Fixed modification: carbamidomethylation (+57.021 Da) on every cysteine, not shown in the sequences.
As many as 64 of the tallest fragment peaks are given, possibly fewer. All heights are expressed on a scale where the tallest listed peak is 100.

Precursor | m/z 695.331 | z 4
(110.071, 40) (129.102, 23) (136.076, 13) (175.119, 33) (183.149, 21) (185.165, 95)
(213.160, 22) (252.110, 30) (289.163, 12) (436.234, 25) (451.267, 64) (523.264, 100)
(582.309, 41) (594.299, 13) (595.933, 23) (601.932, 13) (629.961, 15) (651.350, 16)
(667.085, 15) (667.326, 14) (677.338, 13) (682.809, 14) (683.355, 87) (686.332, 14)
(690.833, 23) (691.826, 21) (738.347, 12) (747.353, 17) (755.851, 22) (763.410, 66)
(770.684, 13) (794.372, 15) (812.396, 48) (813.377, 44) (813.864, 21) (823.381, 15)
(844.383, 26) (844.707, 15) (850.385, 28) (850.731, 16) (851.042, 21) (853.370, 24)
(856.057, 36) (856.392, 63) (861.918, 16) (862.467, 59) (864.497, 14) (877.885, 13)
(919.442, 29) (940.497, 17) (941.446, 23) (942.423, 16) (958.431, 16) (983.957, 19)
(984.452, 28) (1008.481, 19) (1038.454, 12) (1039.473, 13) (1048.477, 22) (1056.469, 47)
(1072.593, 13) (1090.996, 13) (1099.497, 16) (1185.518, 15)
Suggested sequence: VIDAAKHAHKFCNTEDEETMYLR
Conf.: strong, 90%
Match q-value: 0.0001
From protein: STING ER exit protein (STEEP1, Q9H5V9)
Measured neutral mass: 2777.295 Da
Annotation: 185.17 [a2] | 683.36 [y5] | 451.27 [y3] | 856.39 [y21^3+i] | 812.40 [y6] | 1056.47 [y8] | 582.31 [y4] | 110.07 [imm(H)] | 856.06 [y21^3] | 175.12 [y1] | 919.44 [b16^2] | 984.45 [b17^2+i] | 690.83 [p-H2O^4] | 941.45 [y7] | 1048.48 [b18^2] | 213.16 [b2] | 983.96 [b17^2] | 861.92 [b15^2] | 1185.52 [y9] | 1091.00 [y17^2] | 1039.47 [b18-H2O^2] | 136.08 [imm(Y)] | 1038.45 [y8-H2O]

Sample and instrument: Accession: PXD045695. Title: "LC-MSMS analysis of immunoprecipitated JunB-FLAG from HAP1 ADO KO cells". The sample was prepared from Homo sapiens. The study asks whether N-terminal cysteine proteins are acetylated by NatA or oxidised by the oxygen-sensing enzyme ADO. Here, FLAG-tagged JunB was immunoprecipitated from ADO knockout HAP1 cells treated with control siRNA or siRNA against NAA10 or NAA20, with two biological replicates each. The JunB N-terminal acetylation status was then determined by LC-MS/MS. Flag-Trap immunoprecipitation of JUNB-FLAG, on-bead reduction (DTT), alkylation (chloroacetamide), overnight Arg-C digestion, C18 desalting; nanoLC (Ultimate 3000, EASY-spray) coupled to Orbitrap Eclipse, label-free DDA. Sample details: strain: HAP1; material: cells; genotype: ADO knockout, transfected with JUNB-FLAG plasmid; health: chronic myelogenous leukemia derived cell line; treatment: non-targeting control siRNA; dose: 25 nM siRNA; medium: IMDM; extract: JUNB-FLAG immunoprecipitation (Flag-Trap), Arg-C digest. Instrument: Orbitrap Eclipse, HCD.